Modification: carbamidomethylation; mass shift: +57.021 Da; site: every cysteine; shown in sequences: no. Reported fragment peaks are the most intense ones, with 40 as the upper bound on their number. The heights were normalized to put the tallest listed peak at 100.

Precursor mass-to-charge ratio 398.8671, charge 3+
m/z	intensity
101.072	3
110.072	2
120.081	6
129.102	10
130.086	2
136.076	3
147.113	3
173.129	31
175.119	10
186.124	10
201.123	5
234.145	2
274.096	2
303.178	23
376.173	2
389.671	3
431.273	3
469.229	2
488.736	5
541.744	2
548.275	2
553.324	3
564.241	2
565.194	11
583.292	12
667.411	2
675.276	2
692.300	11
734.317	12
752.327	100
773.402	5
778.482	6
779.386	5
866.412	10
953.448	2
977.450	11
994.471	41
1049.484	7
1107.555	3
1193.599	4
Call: SLQYERDQR
Probability correct: 99%
Mass error: +0.5 ppm | Cleavages seen: 5 of 8 | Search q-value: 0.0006 | Organism: Homo sapiens | Order not fixed by the main ion series: Y4-D7
Interpreted peaks: {"Imm-Q": 101.07, "Imm-Y": 136.08, "a2": 173.13, "y1": 175.12, "b2": 201.12, "y2": 303.18, "y7-H2O++": 488.74, "internal YERD": 564.24, "y6": 866.41, "y7-NH3": 977.45, "y7": 994.47, "y8": 1107.56}

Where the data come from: Organism of origin: Homo sapiens. Experimental condition: strain: HCT116; material: cells; treatment: DSP crosslinking; extract: immunoprecipitation, on-bead tryptic digest. enzyme=trypsin. Spectra from Q Exactive Plus. The peak lists were processed by MaxQuant, which moves fragments of known charge to their 1+ m/z.